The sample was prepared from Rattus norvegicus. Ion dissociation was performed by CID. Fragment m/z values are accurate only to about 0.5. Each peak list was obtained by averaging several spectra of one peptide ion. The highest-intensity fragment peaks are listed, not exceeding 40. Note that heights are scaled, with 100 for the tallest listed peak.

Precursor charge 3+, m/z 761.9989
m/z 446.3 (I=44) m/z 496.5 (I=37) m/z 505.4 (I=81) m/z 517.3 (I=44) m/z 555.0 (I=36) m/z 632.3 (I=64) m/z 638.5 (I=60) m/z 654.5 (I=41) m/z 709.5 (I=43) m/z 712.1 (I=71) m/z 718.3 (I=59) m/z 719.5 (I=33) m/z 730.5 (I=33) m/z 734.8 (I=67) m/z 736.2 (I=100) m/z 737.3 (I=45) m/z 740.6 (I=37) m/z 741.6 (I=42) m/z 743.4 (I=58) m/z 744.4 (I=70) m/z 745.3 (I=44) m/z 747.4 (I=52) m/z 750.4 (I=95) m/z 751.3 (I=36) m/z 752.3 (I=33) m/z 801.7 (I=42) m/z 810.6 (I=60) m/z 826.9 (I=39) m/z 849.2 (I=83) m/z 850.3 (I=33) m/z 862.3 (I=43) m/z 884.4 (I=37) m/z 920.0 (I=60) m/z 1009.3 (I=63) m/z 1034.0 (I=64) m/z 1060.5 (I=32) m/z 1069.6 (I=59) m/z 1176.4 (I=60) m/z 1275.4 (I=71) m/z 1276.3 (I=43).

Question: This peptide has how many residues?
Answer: It has 20 residues.

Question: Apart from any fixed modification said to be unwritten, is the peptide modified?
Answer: Yes; cyclisation to pyroglutamate on Q1 and oxidation on M12.

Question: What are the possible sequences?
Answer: Q[-17.0265]FYDQALQQAVM[+15.9949]DDDANNAK (prob. 99%)

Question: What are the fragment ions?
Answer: y(4)+ = 446.3 | y(5)+ = 517.3 | y(6)+ = 632.3 | y(7)+ = 747.4 | y(8)+ = 862.3 | y(9)+ = 1009.3 | y(10)++ = 555.0 | y(12)++ = 654.5 | y(13)++ = 718.3 | y(15)++ = 810.6 | b(6)+ = 736.2 | b(7)+ = 849.2 | b(10)+ = 1176.4 | b(11)+ = 1275.4 | b(11)++ = 638.5 | b(12)++ = 712.1 | b(14)++ = 826.9 | b(15)++ = 884.4 | b(16)++ = 920.0 | b(18)++ = 1034.0 | b(19)++ = 1069.6 | b(6)+ 13C = 737.3 | b(7)+ 13C = 850.3 | b(11)+ 13C = 1276.3

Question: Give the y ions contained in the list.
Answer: y4, y5, y6, y7, y8, y9, y10, y12, y13 and y15.